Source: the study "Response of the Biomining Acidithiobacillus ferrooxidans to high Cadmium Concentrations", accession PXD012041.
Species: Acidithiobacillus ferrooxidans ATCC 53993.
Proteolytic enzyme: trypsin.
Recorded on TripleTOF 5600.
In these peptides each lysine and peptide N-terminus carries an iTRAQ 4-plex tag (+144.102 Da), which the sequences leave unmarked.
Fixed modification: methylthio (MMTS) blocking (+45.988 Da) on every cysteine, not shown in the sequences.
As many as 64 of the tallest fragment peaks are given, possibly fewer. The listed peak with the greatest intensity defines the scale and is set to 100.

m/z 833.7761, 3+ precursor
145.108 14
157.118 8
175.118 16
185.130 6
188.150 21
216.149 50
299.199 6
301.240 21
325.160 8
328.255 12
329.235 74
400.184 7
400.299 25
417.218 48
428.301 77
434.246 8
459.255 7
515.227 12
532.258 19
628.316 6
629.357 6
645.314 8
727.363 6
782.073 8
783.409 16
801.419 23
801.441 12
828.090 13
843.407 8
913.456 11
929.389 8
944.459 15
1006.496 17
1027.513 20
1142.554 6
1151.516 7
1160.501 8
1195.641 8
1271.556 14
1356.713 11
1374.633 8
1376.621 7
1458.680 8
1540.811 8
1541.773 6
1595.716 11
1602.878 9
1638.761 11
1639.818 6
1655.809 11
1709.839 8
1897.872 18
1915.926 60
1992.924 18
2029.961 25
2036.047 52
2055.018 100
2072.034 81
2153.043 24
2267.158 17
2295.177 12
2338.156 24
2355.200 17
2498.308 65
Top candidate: AIVPSGASTGEREAVELRDGGQR [probable]
Modified residues: only the fixed ones; Elemental formula: C100[13C]3H175N34[15N]O37; Calculated mass: 2498.2959 Da; Precursor error: +4.2 ppm; Explained intensity: 55%; Bond coverage: 8 of 22; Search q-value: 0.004; Source protein: Enolase (eno, B5EPM7); Residues: 35-57; Taxon: Acidithiobacillus ferrooxidans; Neutral mass: 2498.306 Da
Identified fragments:
m/z 175.118: y1
m/z 417.218: y4
m/z 532.258: y5
m/z 801.441: y7
m/z 944.459: y18²⁺
m/z 2072.034: y20
m/z 216.149: b1
m/z 329.235: b2
m/z 428.301: b3
m/z 515.227: y5-NH3
m/z 783.409: y7-H2O
m/z 913.456: y8-NH3
m/z 1655.809: y15-NH3
m/z 2055.018: y20-NH3
m/z 1027.513: y20-H2O²⁺
m/z 2153.043: y21-H2O
m/z 2267.158: y22-NH3
m/z 727.363: b14-NH3²⁺
m/z 188.150: a1
m/z 301.240: a2
m/z 400.299: a3
m/z 828.090: prec-NH3³⁺
m/z 400.184: PSGAS internal